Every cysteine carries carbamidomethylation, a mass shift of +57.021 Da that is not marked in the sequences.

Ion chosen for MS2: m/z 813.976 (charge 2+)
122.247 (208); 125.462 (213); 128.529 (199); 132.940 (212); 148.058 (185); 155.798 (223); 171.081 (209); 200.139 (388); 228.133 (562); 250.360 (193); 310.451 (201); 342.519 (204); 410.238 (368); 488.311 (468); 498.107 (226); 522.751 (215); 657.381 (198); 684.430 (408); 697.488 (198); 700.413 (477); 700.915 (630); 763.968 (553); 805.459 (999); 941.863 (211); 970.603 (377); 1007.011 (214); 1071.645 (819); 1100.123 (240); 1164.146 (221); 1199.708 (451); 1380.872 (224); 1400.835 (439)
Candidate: NLSLQTGTKPVLK(succ)K - 85%; alternatively NLSLQTGTKPVLKK(succ) - 5%
Modifications: succinylation on K13
Matched intensity: 54%
Cleavages seen: 6 of 13
Protein: Cytochrome b-c1 complex subunit 1, mitochondrial (COR1, P07256)
Species: Saccharomyces cerevisiae
Measured neutral mass: 1625.937 Da
Order not shown by the fragments: N1-L2, S3-L4, G7-K9, P10-V11, L12-K14
Labelled peaks, assuming the first: 200.139 a2, 228.133 b2, 410.238 b4-H2O, 488.311 y3, 684.430 y5, 700.413 y12++, 700.915 y12++ isotope, 805.459 p-NH3++, 970.603 y8, 1071.645 y9, 1199.708 y10

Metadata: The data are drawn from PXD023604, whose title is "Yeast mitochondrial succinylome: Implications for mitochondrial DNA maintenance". Sample origin: Saccharomyces cerevisiae. The sample was digested using trypsin. Instrument: LTQ Orbitrap Elite; fragmentation: HCD.